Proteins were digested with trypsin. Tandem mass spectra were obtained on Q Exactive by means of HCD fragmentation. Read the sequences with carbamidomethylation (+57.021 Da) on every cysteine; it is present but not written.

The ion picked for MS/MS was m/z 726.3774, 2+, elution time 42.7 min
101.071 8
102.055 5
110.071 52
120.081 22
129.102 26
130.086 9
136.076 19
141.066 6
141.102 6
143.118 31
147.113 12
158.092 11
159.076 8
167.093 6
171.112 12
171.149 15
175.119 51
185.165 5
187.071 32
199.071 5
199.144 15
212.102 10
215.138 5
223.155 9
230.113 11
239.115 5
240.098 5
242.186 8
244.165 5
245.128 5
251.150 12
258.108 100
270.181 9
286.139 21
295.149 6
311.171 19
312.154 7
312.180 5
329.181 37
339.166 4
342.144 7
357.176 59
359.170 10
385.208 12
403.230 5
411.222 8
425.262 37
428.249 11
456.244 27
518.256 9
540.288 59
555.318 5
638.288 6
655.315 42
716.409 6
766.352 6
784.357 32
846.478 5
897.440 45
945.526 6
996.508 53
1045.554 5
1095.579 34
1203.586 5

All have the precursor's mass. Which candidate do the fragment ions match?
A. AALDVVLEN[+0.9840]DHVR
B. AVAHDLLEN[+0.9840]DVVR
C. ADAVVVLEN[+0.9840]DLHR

The answer is ADAVVVLEN[+0.9840]DLHR, option C. Number of matched b and y ions: 1 for A, 2 for B and 14 for C.

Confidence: 0.99
Marked peaks: 102.055 is immonium E; 110.071 is immonium H; 143.118 is int. AV-CO; 158.092 is y1-NH3; 159.076 is a2; 171.112 is int. AV; 171.149 is int. VV-CO; 175.119 is y1; 187.071 is b2; 199.144 is int. VV; 223.155 is int. LH-CO; 230.113 is a3; 240.098 is b3-H2O; 251.150 is int. LH; 258.108 is b3; 270.181 is int. AVV; 286.139 is int. DAV; 295.149 is y2-NH3; 312.180 is y2; 329.181 is a4; 339.166 is b4-H2O; 357.176 is b4; 385.208 is int. DAVV; 425.262 is y3; 428.249 is a5; 456.244 is b5; 540.288 is y4; 555.318 is b6; 638.288 is y5-NH3; 655.315 is y5; 766.352 is y6-H2O; 784.357 is y6; 897.440 is y7; 996.508 is y8; 1095.579 is y9